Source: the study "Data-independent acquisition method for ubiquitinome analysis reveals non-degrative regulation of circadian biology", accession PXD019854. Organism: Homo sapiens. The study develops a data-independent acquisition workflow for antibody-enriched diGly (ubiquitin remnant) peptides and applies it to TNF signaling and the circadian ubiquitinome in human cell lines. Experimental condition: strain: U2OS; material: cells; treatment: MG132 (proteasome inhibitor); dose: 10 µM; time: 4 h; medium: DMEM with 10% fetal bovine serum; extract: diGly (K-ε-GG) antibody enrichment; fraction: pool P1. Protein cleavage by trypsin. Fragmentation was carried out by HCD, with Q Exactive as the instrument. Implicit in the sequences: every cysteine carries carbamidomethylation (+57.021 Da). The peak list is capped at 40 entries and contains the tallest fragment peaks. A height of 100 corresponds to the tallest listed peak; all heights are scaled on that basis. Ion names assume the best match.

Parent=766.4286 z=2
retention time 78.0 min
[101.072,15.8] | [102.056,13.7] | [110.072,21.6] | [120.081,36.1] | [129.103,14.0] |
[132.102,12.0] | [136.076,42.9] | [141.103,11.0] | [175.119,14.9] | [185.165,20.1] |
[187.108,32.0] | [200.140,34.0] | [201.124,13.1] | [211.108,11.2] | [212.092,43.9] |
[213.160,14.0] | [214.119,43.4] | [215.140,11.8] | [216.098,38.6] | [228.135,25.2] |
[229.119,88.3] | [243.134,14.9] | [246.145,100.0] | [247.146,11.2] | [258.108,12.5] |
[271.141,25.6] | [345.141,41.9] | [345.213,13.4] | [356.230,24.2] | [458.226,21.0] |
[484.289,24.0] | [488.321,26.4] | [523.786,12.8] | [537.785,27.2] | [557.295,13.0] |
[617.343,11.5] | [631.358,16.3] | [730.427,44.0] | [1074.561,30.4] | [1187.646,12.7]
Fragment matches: 132.102 y(1)+ | 246.145 y(2)+ | 345.213 y(3)+ | 356.230 b(2)+ | 484.289 b(3)+ | 631.358 b(4)+ | 730.427 b(5)+ | 1074.561 b(8)+ | 537.785 b(8)++ | 1187.646 b(9)+ | 228.135 y(2)-H2O+ | 229.119 y(2)-NH3+ | 185.165 LV-CO internal | 187.108 VS internal | 213.160 LV internal | 214.119 VN internal | 215.140 EL-CO internal | 216.098 SQ internal | 243.134 EL internal | 247.146 FV internal | 258.108 QE internal | 345.141 SQE internal | 458.226 SQEL internal | 617.343 K[+114.0429]QFV internal | 101.072 imm(Q) | 102.056 imm(E) | 120.081 imm(F)
Plausible peptides: {"LK[+114.0429]QFVSQELVNL": "99%"}
Elemental formula: C69H114N18O21
Protein match: Alpha/beta hydrolase domain-containing protein 17B (ABHD17B, Q5VST6)
Protein positions: 277-288
Observed mass: 1530.843 Da
Order taken from the database: L1-K2, S6-E8